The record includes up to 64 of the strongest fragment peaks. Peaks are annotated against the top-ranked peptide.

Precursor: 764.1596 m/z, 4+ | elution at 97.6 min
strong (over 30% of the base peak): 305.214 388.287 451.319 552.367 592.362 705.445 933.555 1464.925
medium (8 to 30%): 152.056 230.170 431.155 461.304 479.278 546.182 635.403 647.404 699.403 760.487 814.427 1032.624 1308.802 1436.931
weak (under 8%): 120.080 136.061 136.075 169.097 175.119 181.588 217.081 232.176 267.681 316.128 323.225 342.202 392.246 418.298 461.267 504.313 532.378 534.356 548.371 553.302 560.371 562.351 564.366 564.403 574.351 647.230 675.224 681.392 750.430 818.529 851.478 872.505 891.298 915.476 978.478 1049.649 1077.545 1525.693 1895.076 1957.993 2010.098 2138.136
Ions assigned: {"451.319": "y1", "552.367": "y2", "699.403": "y3", "814.427": "y4", "915.476": "y5", "392.246": "b1", "479.278": "b2", "592.362": "b3", "705.445": "b4", "818.529": "b5", "933.555": "b6", "1032.624": "b7", "1464.925": "b8", "1895.076": "b11", "2010.098": "b12", "534.356": "y2-H2O", "267.681": "y2-H2O 2+", "635.403": "y3-CH4SO", "681.392": "y3-H2O", "750.430": "y4-CH4SO", "851.478": "y5-CH4SO", "1525.693": "y10-CH4SO", "1957.993": "y11-CH4SO", "461.267": "b2-H2O", "574.351": "b3-H2O", "564.366": "a3", "1436.931": "a8", "217.081": "int. TD", "316.128": "int. PW[Dioxidation]", "342.202": "int. LLD", "431.155": "int. PW[Dioxidation]D", "532.378": "int. VK[TMTpro]", "546.182": "int. PW[Dioxidation]DD", "647.404": "int. DVK[TMTpro]", "675.224": "int. PW[Dioxidation]DDE", "760.487": "int. LDVK[TMTpro]", "305.214": "cleaved tag"}
Putative peptide: [TMTpro]-SSILLDVK[TMTpro]PW[Dioxidation]DDETDM[Oxidation]TK[TMTpro]
Match confidence: 85%
Formula: C115[13C]21H220N24[15N]6O45S
Error: -0.1 ppm
Bond coverage: 15 of 17
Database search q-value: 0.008
Precursor neutral mass: 3052.609 Da

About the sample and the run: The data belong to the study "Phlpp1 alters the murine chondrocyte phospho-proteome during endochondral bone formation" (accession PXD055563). Sample origin: Mus musculus. Experimental condition: material: chondrocytes; extract: phosphopeptide enriched (Fe-NTA); fraction: 07. Digestion was done with trypsin. Instrument used: Orbitrap Fusion Lumos.